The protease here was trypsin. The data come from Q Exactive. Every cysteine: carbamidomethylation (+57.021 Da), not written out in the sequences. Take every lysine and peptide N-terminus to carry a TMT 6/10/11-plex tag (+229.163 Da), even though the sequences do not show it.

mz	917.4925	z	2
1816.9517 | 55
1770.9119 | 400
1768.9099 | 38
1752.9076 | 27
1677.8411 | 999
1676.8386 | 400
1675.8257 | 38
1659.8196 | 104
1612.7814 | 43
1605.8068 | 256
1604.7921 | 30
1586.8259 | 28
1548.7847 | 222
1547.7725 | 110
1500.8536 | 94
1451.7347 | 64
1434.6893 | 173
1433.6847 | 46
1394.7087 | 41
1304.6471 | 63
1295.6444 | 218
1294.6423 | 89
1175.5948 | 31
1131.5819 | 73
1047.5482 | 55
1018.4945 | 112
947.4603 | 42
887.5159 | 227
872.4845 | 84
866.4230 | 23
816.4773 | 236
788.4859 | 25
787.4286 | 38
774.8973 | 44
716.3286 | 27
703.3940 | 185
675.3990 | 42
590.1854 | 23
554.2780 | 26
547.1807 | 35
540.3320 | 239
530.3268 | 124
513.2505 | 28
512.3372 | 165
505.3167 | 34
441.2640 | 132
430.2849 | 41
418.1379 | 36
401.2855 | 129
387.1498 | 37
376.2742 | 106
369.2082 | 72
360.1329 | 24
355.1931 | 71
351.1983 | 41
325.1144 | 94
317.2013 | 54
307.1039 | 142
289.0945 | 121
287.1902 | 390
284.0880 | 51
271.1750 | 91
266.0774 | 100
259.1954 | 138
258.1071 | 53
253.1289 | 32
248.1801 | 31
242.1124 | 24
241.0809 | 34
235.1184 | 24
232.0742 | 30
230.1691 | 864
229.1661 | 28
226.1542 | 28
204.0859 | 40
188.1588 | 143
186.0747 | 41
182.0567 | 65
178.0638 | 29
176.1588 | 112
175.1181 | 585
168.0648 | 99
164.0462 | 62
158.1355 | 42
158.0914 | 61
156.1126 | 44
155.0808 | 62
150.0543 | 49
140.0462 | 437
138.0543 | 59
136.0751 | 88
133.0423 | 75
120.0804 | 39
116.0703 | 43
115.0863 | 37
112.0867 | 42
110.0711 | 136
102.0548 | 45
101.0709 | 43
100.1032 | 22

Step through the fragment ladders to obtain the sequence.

With m/z 917.4925 and charge 2+, the precursor has a neutral mass of 1832.970 Da.

The y ions, taken from the C-terminus, build up from water plus a proton (19.018):
y1 175.1181: +156.1003 = R
y3 401.2855: +226.1674 = possibly L/I + L/I
y4 530.3268: +129.0413 = E
y6 787.4286: +257.1018 = a gap that may be A + W, or C(+57.02) + P, or E + Q (this step gives no order)
y7 947.4603: +160.0317 = C(+57.02)
y8 1018.4945: +71.0342 = A
y9 1131.5819: +113.0874 = L/I
y10 1294.6423: +163.0604 = Y
y? 1547.7725: +253.1302 = an unassigned stretch
From: last y ion; to: whole peptide (MH+); difference: 286.21 = G with the terminal +229.16

b-ion series, N-terminus onward, starting at 1.007 (a proton):
b1 287.1902: +286.1829 = G with the terminal +229.16
b3 441.2640: +154.0738 = a gap that may be G + P (this step gives no order)
b4 540.3320: +99.0680 = V
b5 703.3940: +163.0620 = Y
b6 816.4773: +113.0833 = L/I
b7 887.5159: +71.0386 = A
b8 1047.5482: +160.0323 = C(+57.02)
b9 1175.5948: +128.0466 = Q
b10 1304.6471: +129.0523 = E
b11 1433.6847: +129.0376 = E
Step from the final b ion to the whole peptide (MH+ - H2O): 382.28 = an unassigned stretch

Putting the steps together: G[gap 154.0738]VYLACQEE[gap 226.1674]R. This is not a full sequence. Any L could be I.

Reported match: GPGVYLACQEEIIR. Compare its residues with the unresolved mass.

154.0738 = PG (calculated 154.074)
226.1674 = II (calculated 226.168)
The whole peptide comes to 1832.966 Da, against 1832.970 measured.

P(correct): 99%
Peak assignments: tag ion at 230.1691, y1 at 175.1181, b1 at 287.1902, b4 at 540.3320, b6 at 816.4773, b7 at 887.5159, b5 at 703.3940, a4 at 512.3372, a1 at 259.1954, b3 at 441.2640, y3 at 401.2855, y4 at 530.3268, y8 at 1018.4945, y13 at 1547.7725, y2-NH3 at 271.1750, y10 at 1294.6423, Imm-Y at 136.0751, Imm-C(cam) at 133.0423, y9 at 1131.5819, b10 at 1304.6471, y1-NH3 at 158.0914, b8 at 1047.5482, b11 at 1433.6847, Imm-E at 102.0548, Imm-Q at 101.0709, Imm-R-NH3 at 112.0867, a5 at 675.3990, y7 at 947.4603, y6 at 787.4286, internal QEE at 387.1498, internal CQE at 418.1379, internal CQEE at 547.1807, b9 at 1175.5948, a6 at 788.4859, internal ACQ at 360.1329